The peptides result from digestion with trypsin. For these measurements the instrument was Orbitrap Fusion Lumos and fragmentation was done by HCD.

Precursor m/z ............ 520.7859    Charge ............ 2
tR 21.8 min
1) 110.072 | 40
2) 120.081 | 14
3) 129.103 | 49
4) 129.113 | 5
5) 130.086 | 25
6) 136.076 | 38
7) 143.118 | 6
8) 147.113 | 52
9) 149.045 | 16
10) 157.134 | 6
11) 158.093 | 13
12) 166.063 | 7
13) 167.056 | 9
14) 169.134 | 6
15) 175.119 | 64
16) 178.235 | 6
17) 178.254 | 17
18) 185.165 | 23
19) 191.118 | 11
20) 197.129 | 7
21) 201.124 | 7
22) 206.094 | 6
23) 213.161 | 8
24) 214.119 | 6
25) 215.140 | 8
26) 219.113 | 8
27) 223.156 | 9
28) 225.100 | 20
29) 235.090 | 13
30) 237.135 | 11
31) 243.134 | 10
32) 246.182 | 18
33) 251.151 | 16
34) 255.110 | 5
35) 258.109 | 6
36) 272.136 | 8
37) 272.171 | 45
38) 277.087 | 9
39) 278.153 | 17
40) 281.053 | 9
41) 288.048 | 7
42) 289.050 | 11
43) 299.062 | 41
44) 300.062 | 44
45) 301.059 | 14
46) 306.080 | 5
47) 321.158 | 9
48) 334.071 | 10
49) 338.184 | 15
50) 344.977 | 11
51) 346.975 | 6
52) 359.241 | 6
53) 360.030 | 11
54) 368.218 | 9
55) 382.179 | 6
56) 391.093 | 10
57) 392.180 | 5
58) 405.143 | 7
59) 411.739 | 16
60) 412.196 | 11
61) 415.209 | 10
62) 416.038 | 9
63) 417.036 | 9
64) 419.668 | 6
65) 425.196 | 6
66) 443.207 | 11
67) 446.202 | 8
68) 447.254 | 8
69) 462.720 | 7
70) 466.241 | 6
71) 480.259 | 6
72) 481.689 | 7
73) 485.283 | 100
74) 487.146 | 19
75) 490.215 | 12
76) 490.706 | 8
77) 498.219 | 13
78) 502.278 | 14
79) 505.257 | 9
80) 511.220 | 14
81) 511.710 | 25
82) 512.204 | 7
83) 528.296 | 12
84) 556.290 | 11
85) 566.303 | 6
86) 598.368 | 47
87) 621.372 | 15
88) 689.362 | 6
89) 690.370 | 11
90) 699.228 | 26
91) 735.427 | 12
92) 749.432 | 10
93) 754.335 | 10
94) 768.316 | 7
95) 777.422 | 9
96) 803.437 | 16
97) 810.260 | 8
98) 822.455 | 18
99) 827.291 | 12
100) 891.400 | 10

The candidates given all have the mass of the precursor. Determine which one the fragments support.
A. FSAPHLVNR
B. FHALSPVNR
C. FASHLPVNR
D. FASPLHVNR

Choose C, FASHLPVNR. b and y ions matched to peaks: 4 for A, 4 for B, 10 for C and 7 for D.

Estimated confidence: almost certain
Assigned peaks:
* 485.283 = y4
* 175.119 = y1
* 598.368 = y5
* 110.072 = Imm-H
* 822.455 = y7
* 278.153 = a3
* 338.184 = SHL internal
* 120.081 = Imm-F
* 158.093 = y1-NH3
* 735.427 = y6
* 528.296 = a5
* 191.118 = a2
* 556.290 = b5
* 443.207 = b4
* 415.209 = a4
* 368.218 = y6^2+
* 447.254 = y8^2+
* 219.113 = b2
* 272.136 = y2-NH3
* 425.196 = b4-H2O
* 129.113 = Imm-R